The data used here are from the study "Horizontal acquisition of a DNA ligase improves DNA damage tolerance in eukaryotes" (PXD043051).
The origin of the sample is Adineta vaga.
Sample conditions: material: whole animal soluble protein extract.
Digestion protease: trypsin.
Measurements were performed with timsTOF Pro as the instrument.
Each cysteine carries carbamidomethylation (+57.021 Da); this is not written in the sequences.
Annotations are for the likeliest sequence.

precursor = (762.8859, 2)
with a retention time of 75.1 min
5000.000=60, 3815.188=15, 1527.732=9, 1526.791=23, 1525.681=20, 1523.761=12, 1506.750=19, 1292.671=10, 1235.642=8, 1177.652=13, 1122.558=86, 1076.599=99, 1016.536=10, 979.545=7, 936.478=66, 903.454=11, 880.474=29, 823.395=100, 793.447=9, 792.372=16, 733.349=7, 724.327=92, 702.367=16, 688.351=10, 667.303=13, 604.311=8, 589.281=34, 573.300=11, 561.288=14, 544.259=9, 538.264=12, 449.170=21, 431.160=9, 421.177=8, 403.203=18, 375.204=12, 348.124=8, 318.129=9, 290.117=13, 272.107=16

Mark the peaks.
m/z 538.264: y4
m/z 667.303: y5
m/z 724.327: y6
m/z 823.395: y7
m/z 936.478: y8
m/z 1122.558: y9
m/z 1235.642: y10
m/z 290.117: b3
m/z 403.203: b4
m/z 589.281: b5
m/z 702.367: b6
m/z 272.107: b3-H2O
m/z 375.204: a4
m/z 561.288: a5

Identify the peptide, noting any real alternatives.
* ASMIWIVGEYAER, very strong

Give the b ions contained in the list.
b3, b4, b5 and b6.

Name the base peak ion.
The ion y7 gives the peak at m/z 823.395; it corresponds to the last 7 residues (VGEYAER), charge 1+.

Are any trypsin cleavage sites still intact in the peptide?
It has none.

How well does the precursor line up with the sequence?
Theory gives m/z 762.8794; the error is then +8.5 ppm.